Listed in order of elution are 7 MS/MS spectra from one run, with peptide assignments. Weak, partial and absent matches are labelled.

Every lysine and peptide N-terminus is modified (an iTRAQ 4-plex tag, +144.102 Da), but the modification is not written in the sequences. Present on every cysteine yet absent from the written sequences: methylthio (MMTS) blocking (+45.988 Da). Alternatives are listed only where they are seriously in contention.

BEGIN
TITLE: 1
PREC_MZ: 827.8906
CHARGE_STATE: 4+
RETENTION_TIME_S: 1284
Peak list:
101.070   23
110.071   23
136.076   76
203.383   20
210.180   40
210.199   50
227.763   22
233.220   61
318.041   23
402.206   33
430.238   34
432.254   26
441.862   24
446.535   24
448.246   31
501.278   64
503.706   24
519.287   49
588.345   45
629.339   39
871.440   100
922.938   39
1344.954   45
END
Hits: {"QEVQGGQYGSETGGSQQQQQGGGYHGVTVGR": "60%"}
Fragment annotation: 101.070 (immonium Q), 110.071 (immonium H), 136.076 (immonium Y), 402.206 (b2), 432.254 (y4), 501.278 (b3), 588.345 (y6), 629.339 (b4), 871.440 (b7)

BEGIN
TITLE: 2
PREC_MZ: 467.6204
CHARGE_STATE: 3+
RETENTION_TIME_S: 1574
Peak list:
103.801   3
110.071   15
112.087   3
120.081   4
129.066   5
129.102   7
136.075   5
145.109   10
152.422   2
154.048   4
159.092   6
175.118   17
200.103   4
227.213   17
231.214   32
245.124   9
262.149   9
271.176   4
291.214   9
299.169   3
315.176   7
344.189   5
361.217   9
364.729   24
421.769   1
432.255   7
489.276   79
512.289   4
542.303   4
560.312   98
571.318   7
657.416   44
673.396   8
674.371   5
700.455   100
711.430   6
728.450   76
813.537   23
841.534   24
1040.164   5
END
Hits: {"RLVSGAIAGAVSR": "98%"}
Fragment annotation: 112.087 (immonium R-NH3), 129.066 (internal-GA), 145.109 (whole tag), 175.118 (y1), 200.103 (internal-AGA), 245.124 (y2-NH3), 262.149 (y2), 299.169 (internal-AGAV), 344.189 (y3-NH3), 361.217 (y3), 364.729 (b6^2), 432.255 (y4), 489.276 (y5), 542.303 (y6-H2O), 560.312 (y6), 657.416 (b5), 673.396 (y7), 700.455 (a6), 711.430 (b6-NH3), 728.450 (b6), 813.537 (a7), 841.534 (b7)

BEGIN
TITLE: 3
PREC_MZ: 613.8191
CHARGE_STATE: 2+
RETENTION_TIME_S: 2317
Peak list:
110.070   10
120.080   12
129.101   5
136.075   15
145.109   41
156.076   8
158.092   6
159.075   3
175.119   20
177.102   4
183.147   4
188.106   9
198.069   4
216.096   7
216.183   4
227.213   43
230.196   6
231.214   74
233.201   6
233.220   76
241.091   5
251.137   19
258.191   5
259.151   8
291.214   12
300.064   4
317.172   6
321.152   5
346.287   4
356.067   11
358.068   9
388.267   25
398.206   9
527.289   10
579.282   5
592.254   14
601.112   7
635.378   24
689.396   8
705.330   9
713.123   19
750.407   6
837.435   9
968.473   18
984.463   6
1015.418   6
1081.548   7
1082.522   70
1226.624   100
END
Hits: {"NMSDLIAYR": "95%"}
Fragment annotation: 136.075 (immonium Y), 145.109 (whole tag), 158.092 (y1-NH3), 175.119 (y1), 259.151 (b1), 321.152 (y2-NH3), 592.254 (b4), 635.378 (y5), 705.330 (b5), 750.407 (y6), 837.435 (y7), 968.473 (y8), 1226.624 (precursor)

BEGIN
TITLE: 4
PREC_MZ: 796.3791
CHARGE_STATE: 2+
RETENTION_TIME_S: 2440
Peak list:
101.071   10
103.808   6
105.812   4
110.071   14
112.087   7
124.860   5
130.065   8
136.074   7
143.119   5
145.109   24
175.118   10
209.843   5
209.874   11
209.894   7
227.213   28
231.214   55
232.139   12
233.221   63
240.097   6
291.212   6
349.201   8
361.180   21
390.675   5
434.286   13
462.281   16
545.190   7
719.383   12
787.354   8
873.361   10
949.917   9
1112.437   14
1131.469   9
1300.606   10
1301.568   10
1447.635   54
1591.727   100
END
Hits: {"FGIQEYAYDEGR": "95%"}
Fragment annotation: 101.071 (immonium Q), 112.087 (immonium R-NH3), 136.074 (immonium Y), 145.109 (whole tag), 175.118 (y1), 232.139 (y2), 349.201 (b2), 361.180 (y3), 434.286 (a3), 462.281 (b3), 719.383 (b5), 787.354 (precursor-H2O^2), 873.361 (y7), 1112.437 (y9-H2O)

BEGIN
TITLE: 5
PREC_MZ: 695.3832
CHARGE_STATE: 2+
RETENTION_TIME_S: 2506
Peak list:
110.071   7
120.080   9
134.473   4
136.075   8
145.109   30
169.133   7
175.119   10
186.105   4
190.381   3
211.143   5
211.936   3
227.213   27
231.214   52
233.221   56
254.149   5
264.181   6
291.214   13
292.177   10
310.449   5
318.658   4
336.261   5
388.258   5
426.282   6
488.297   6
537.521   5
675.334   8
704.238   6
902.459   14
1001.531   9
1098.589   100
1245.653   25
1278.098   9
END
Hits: {"FPVGAVGLGESGR": "80%"}
Fragment annotation: 120.080 (immonium F), 145.109 (whole tag), 175.119 (y1), 254.149 (internal-PVG), 264.181 (a1), 292.177 (b1), 488.297 (b3), 675.334 (y7), 902.459 (y10), 1001.531 (y11), 1098.589 (y12)

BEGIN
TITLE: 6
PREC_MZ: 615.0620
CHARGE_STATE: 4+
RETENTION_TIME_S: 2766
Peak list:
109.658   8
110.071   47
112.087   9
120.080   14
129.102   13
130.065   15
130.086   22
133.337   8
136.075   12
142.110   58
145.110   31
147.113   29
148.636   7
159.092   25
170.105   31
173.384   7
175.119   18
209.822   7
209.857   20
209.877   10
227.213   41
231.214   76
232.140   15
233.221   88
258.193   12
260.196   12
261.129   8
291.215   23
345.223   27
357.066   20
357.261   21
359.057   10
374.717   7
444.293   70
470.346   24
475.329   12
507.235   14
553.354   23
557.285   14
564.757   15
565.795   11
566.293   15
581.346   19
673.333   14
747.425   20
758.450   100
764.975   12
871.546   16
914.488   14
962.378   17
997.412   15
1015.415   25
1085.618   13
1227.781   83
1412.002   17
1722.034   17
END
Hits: not identified

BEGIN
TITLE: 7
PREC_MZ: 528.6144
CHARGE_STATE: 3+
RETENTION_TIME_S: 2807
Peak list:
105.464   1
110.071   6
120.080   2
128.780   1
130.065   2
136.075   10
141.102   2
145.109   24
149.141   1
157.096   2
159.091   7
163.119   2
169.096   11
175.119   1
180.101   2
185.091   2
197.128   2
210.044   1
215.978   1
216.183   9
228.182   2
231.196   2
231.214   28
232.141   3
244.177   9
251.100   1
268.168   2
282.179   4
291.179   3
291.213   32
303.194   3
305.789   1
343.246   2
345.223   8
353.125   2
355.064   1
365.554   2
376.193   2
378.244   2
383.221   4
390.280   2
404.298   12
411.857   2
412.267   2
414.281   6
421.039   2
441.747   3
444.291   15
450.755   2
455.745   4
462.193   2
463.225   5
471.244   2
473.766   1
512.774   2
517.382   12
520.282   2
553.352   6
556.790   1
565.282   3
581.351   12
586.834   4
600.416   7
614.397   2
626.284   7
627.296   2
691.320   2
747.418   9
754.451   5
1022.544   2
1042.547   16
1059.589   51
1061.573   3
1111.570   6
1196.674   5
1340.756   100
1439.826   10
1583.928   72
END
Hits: {"VVALSTGWYSGGSR": "90%"}
Fragment annotation: 136.075 (immonium Y), 145.109 (whole tag), 159.091 (immonium W), 175.119 (y1), 216.183 (a1), 244.177 (b1), 343.246 (b2), 376.193 (y4), 414.281 (b3), 463.225 (y5), 614.397 (b5), 626.284 (y6), 754.451 (b7-H2O)
Likely co-fragmented peptide: VPALPGCRPVLK, 3+, precursor 528.65. Ions: 291.213 (y1), 404.298 (y2), 412.267 (b3), 600.416 (y4), 1059.589 (y8), 1340.756 (y11)

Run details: The study's record names Triticum aestivum and Triticum turgidum subsp. durum. Amylase/trypsin inhibitors (ATIs) were silenced in common wheat (Bobwhite, by RNAi) and durum wheat (Svevo, by CRISPR-Cas9 editing), and controls and silenced lines were compared by several LC-MS/MS quantitation approaches. In this iTRAQ dataset each durum or common wheat repetition combined the control cultivar (two channels) and one silenced line (two channels) in a 4-plex, fractionated into 12 high-pH fractions. The sample: material: wholemeal flour (grain); extract: total extractable protein (50% 1-propanol, Tris-HCl, DTT), tryptic peptides; itraq mix: control cultivar (114, 116) and ATI-silenced line (115, 117). Digestion of the proteins employed trypsin. Instrument of acquisition: Q Exactive HF.